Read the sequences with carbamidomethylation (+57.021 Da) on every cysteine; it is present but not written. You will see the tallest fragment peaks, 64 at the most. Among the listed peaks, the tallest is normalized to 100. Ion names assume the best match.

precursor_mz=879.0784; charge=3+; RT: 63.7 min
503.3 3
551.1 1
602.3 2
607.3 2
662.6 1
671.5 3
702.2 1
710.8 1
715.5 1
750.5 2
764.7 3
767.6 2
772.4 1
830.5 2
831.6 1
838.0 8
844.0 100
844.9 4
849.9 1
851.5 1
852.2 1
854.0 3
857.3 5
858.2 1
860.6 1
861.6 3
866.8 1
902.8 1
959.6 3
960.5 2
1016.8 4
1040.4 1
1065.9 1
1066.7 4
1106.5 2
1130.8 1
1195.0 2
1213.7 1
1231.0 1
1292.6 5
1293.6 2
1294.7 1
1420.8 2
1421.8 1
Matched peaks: y16-H2O(2+) 838.0, y18-H2O(2+) 959.6, y19-H2O(2+) 1016.8
Suggested sequence: RKLWDDQLASQTSSCGPEANENK at M+1
Match probability: 30%
Lower-ranked matches: nothing close

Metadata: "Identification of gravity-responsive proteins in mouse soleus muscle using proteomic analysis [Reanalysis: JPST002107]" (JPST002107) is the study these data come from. Sample: Mus musculus. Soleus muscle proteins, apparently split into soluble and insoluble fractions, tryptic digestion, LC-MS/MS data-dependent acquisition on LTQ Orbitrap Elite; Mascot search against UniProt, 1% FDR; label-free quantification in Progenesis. Digestion protease: trypsin. The spectra come from LTQ Orbitrap Elite, and fragmentation was by CID. Fragment masses are of low resolution, good to about 0.5 m/z.